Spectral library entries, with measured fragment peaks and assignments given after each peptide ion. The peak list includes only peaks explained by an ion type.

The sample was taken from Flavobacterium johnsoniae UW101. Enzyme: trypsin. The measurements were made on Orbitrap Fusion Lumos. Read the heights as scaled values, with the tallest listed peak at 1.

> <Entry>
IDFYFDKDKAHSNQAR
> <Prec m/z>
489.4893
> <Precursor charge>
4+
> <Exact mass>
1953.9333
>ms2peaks
175.118|0.13 y1
201.123|0.19 a2
229.118|0.18 b2
235.107|0.89 internal DF-28
244.129|0.10 internal DK
263.102|0.30 internal DF
283.143|0.52 internal FY-28
311.138|0.18 internal FY
347.671|0.05 y6-18^2
356.677|0.22 y6^2
359.155|0.05 internal DKD
374.215|0.05 y3
383.191|0.03 y7-18^2
392.196|0.09 y7^2
426.165|0.13 internal DFY
456.243|0.16 y8^2
472.904|0.22 y12^3
506.224|0.07 internal FDKD
513.756|0.17 y9^2
527.257|0.35 y13^3
557.278|0.04 y5-18
568.797|0.03 y10-18^2
569.293|0.06 y10-17^2
575.288|0.67 y5
577.803|0.44 y10^2
614.622|0.33 y15^3
626.310|0.07 y11-18^2
626.805|0.08 y11-17^2
635.316|0.53 y11^2
694.331|0.03 y6-18
699.845|0.12 y12-18^2
700.344|0.17 y12-17^2
708.850|1.00 y12^2
712.346|0.48 y6
781.379|0.09 y13-18^2
783.383|0.45 y7
790.382|0.56 y13^2
911.477|0.22 y8
1026.503|0.19 y9
Certainty: 99%

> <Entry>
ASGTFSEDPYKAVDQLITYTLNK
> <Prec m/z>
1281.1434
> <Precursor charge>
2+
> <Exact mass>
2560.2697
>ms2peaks
215.139|0.20 internal IT
233.128|0.19 internal PY-28
237.124|0.21 internal TY-28
243.145|0.11 y2-18
244.093|0.13 internal DQ
244.129|0.24 y2-17
261.123|0.17 internal PY
261.156|1.00 y2
265.119|0.25 internal TY
299.135|0.24 b4-18
317.146|0.27 b4
357.175|0.12 internal DQL
374.241|0.46 y3
389.218|0.40 internal PYK
393.176|0.13 internal SGTF
446.204|0.27 b5-18
475.288|0.59 y4
479.178|0.30 internal FSED
559.324|0.13 internal PYKAV
638.352|0.39 y5
674.353|0.14 internal PYKAVD
739.399|0.96 y6
777.305|0.28 b8-18
795.316|0.44 b8
798.861|0.14 b15^2
852.482|0.31 y7
855.399|0.20 b16^2
965.569|0.17 y8
1093.626|0.26 y9
1183.526|0.19 b11
1208.650|0.26 y10
1236.551|0.18 b12-18
1254.566|0.23 b12
1255.560|0.32 b12 13C
1307.719|0.25 y11
1353.630|0.39 b13
1378.759|0.36 y12
1468.665|0.22 b14
1469.671|0.28 b14 13C
1506.845|0.16 y13
1596.715|0.14 b15
1709.796|0.22 b16
1766.969|0.41 y15
1822.878|0.20 b17
1864.977|0.15 y16-17
Certainty: 99%

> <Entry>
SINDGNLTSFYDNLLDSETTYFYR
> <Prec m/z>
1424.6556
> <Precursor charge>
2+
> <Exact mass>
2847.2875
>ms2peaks
173.128|0.19 a2
175.119|0.22 y1
201.124|0.11 b2
228.135|0.05 internal IN
230.077|0.16 internal ND
287.099|0.14 internal NDG
315.167|0.06 b3
321.156|0.05 y2-17
338.183|0.21 y2
400.183|0.08 internal INDG
401.142|0.18 internal NDGN
430.194|0.08 b4
468.223|0.05 y3-17
469.205|0.11 b5-18
485.252|0.40 y3
487.215|0.04 b5
583.249|0.08 b6-18
584.233|0.15 b6-17
601.259|0.09 b6
648.315|0.28 y4
696.331|0.10 b7-18
697.321|0.10 b7-17
714.343|0.16 b7
749.363|0.27 y5
798.366|0.08 b8-17
850.411|0.41 y6
979.453|0.19 y7
1048.469|0.04 y8-18
1066.485|1.00 y8
1163.504|0.06 y9-18
1181.512|0.82 y9
1294.597|0.64 y10
1407.678|0.25 y11
1504.695|0.07 y12-17
1521.722|0.45 y12
1636.750|0.37 y13
1799.812|0.42 y14
1946.881|0.20 y15
Certainty: 99%

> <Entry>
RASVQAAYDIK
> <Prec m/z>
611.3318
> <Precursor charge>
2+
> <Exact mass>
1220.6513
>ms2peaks
129.102|0.27 y1-18
130.086|0.13 y1-17
136.075|0.07 immonium Y
147.112|0.36 y1
260.196|0.30 y2
375.223|0.07 y3
602.815|0.07 p-17^2
613.340|0.10 b6
684.379|0.17 b7
847.439|0.12 b8
962.466|1.00 b9
1075.552|0.13 b10
Certainty: 99%

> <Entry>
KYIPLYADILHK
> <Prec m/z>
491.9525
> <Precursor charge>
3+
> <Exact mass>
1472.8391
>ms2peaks
129.102|0.16 y1-18
136.075|1.00 immonium Y
266.161|0.13 y2-18
284.172|0.19 y2
405.249|0.24 b3
430.234|0.11 y7^2
502.301|0.19 b4
615.387|0.54 b5
625.365|0.27 y5
696.404|0.37 y6
778.449|0.10 b6
859.465|0.24 y7
Certainty: 99%